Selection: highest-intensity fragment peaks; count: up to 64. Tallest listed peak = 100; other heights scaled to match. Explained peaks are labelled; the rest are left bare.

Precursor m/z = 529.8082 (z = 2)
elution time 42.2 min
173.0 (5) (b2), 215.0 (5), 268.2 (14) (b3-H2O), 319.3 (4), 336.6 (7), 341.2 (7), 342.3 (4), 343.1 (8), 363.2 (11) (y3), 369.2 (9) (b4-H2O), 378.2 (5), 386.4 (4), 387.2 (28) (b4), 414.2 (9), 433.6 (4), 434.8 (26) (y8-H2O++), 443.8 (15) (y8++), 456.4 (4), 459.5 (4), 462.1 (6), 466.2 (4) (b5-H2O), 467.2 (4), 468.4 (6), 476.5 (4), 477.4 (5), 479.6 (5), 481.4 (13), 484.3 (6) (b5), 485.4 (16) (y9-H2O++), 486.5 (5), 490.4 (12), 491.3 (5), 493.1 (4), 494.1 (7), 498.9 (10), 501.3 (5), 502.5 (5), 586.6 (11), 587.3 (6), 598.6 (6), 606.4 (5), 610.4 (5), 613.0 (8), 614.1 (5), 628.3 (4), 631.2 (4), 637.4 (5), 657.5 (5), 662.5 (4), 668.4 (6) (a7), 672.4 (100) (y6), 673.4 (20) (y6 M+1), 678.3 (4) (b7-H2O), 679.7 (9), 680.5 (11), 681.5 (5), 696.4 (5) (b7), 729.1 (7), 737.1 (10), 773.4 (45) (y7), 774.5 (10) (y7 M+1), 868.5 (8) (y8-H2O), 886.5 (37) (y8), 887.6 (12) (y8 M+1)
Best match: ATLTPLVSEK (prob. 99%)
Chemical formula: C47H83N11O16
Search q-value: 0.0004
Stretches of unproven order: A1-T2, L6-V7, S8-K10

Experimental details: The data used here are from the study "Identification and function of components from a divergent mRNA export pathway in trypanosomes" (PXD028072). The origin of the sample is Trypanosoma cruzi Dm28c. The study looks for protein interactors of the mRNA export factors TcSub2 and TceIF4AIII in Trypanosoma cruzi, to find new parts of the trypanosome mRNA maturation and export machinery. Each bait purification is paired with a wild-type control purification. Sample details: strain: Dm28c; genotype: wild type. Protein cleavage by trypsin. Instrument | LTQ Orbitrap XL ETD. Fragments were measured at unit resolution, so match them within 0.5 m/z.